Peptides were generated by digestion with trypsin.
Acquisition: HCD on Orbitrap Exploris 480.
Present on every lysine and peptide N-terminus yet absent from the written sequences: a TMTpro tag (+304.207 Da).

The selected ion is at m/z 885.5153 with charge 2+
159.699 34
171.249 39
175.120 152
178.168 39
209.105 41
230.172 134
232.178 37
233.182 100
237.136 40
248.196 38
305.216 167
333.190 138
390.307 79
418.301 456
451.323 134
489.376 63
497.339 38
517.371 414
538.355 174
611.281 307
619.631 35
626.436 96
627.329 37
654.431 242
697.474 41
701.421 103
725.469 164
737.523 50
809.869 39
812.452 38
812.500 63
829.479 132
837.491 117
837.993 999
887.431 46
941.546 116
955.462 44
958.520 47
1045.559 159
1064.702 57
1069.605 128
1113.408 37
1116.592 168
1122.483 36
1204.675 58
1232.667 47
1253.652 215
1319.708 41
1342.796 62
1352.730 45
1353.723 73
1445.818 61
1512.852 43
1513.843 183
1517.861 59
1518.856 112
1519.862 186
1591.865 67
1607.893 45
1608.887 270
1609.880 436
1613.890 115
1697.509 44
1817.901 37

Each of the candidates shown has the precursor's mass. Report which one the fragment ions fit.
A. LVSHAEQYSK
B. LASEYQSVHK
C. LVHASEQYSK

C, i.e. LVHASEQYSK. Matching the b and y ions to the spectrum gives 15 for A, 4 for B and 19 for C.

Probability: 99%
Fragment annotation: 209.105: internal HA; 237.136: internal VH; 305.216: intact tag; 390.307: a1; 418.301: b1; 451.323: y1; 489.376: a2; 517.371: b2; 538.355: y2; 626.436: a3; 627.329: y8^2; 654.431: b3; 697.474: a4; 701.421: y3; 725.469: b4; 812.452: y4-NH3; 812.500: b5; 829.479: y4; 941.546: b6; 958.520: y5; 1045.559: y6; 1069.605: b7; 1116.592: y7; 1204.675: a8; 1232.667: b8; 1253.652: y8; 1319.708: b9; 1352.730: y9; 1353.723: y9 iso1